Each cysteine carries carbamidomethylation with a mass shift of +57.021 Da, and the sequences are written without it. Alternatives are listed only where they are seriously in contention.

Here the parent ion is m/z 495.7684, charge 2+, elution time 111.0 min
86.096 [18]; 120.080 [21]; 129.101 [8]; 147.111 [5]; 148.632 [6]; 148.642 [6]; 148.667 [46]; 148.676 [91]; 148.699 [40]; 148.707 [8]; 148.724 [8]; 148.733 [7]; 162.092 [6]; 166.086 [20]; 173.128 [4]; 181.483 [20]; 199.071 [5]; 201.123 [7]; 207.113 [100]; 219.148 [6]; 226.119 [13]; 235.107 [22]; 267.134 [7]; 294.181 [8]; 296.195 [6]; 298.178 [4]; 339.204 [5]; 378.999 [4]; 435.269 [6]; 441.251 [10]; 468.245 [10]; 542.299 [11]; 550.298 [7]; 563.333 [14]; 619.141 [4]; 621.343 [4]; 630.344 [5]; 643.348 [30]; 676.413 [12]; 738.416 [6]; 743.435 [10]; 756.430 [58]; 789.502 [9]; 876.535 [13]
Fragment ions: 147.111 y1, 294.181 y2, 441.251 y3, 542.299 y4, 643.348 y5, 756.430 y6, 235.107 b2, 129.101 y1-H2O, 738.416 y6-H2O, 207.113 a2, 86.096 L/I immonium, 120.080 F immonium
Best hit: SFLTTFFK
Confidence in the match: 0.99
Modifications: none | Chemical formula: C50H71N9O12 | Monoisotopic mass: 989.5222 Da | Precursor error: +0.0 ppm | Intensity explained: 42% | Protein: Beta-hexosaminidase subunit beta (HEXB, P07686) | Protein positions: 331-338 | Observed mass: 989.522 Da

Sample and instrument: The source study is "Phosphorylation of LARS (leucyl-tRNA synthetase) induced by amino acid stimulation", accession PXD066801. Source organism: Homo sapiens. Proteolysis was carried out with trypsin. The mass spectrometer was Orbitrap Eclipse.